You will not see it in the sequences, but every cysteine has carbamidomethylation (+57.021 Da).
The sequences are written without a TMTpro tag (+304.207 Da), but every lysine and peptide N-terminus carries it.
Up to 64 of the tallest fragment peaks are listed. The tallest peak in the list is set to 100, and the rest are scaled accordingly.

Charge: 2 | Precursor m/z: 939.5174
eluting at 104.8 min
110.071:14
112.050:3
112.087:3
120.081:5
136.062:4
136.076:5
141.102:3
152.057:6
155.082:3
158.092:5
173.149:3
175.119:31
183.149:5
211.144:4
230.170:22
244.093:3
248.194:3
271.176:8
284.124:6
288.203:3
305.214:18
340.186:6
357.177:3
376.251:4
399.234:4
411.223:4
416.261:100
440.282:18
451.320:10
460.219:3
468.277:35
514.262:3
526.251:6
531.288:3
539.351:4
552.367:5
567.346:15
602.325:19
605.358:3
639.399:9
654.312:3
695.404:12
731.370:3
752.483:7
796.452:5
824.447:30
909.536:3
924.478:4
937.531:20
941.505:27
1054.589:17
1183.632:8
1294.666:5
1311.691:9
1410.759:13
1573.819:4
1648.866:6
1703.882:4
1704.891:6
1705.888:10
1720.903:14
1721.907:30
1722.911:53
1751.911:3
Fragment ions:
mz,ion
416.261,y4
468.277,b1
175.119,y1
824.447,b4
941.505,y9
937.531,b5
602.325,y6
305.214,cleaved tag
440.282,a1
1054.589,y10
567.346,b2
1410.759,y13
695.404,b3
1311.691,y12
271.176,y2-NH3
1183.632,y11
340.186,int ELP
526.251,int PLEAD
796.452,a4
1294.666,y12-NH3
158.092,y1-NH3
136.076,imm Y
183.149,int LP-CO
539.351,a2
211.144,int LP
924.478,y9-NH3
1573.819,b12-NH3
411.223,int PLEA
399.234,y4-NH3
531.288,y5
244.093,int ADG
909.536,a5
514.262,y5-NH3
288.203,y2
357.177,int VQE
731.370,y7
112.087,imm R-NH3
What it could be:
1. YVQELPLEADGALR	almost certain
PTMs: only the fixed ones
Calculated mass: 1877.0219 Da
Mass error: -0.9 ppm
Cleavages seen: 11 of 13
Precursor neutral mass: 1877.020 Da

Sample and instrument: Sample from Homo sapiens. The digestion used trypsin. The peptide ions were fragmented by HCD; the mass spectrometer was Orbitrap Exploris 480.